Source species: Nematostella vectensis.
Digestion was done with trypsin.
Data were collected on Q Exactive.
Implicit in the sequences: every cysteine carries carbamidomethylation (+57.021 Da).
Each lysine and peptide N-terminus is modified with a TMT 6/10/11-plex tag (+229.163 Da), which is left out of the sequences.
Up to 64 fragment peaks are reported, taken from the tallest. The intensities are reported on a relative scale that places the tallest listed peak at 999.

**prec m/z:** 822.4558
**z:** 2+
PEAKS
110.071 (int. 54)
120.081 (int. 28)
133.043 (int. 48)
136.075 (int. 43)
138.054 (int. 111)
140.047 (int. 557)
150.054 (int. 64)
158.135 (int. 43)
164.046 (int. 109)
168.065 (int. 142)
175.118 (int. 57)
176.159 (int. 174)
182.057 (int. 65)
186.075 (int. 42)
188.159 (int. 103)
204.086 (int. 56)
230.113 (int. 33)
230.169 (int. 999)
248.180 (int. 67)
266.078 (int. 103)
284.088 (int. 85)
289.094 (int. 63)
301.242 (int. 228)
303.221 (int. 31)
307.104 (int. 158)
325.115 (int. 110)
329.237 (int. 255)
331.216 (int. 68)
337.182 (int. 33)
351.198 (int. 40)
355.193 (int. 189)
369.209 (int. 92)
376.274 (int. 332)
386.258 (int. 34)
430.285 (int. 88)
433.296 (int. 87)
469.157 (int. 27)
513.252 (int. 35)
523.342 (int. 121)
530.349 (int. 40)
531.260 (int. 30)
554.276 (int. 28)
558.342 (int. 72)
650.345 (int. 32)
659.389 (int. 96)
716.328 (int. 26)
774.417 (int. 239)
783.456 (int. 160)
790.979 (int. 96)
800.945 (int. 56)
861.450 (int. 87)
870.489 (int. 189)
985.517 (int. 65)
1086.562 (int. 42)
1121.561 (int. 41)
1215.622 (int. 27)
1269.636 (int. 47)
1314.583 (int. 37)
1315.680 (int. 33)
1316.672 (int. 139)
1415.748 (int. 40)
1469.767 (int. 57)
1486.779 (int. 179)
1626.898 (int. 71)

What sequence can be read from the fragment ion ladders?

The precursor has m/z 822.4558 and charge 2+, which gives a neutral mass of 1642.897 Da.

Take water plus a proton (19.018) as the start and read the y series from the C-terminus:
y1 376.274: +357.256 = K(+229.16)
y2 523.342: +147.068 = F
y4 783.456: +260.114 = a gap consistent with L/I + M(+15.99), or P + Y
y5 870.489: +87.033 = S
y6 985.517: +115.028 = D
y7 1086.562: +101.045 = T
y9 1315.680: +229.118 = a gap consistent with Q + T
Mass difference, last y ion to MH+: 328.22 = V with the terminal +229.16

b series, N-terminal end first, starting from the mass of a proton (1.007):
b1 329.237: +328.230 = V with the terminal +229.16
b2 430.285: +101.048 = T
b3 558.342: +128.057 = Q
b4 659.389: +101.047 = T
b5 774.417: +115.028 = D
b6 861.450: +87.033 = S
b8 1121.561: +260.111 = a gap consistent with L/I + M(+15.99), or P + Y
From the end of the b ladder to the whole peptide (MH+, less water): 504.33 = a gap consistent with F + K(+229.16)

These singly charged ions give only part of the sequence: VTQTDS<260.111>FK.

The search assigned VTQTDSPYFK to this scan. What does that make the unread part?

260.111: PY, 260.116 by calculation
The whole peptide comes to 1642.897 Da, against 1642.897 measured.

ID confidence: 0.99
Ions assigned: 376.274 y1, 523.342 y2, 783.456 y4, 870.489 y5, 985.517 y6, 1086.562 y7, 1315.680 y9, 329.237 b1, 430.285 b2, 558.342 b3, 659.389 b4, 774.417 b5, 861.450 b6, 1121.561 b8, 301.242 a1, 530.349 a3, 120.081 immonium F, 136.075 immonium Y, 230.169 tag ion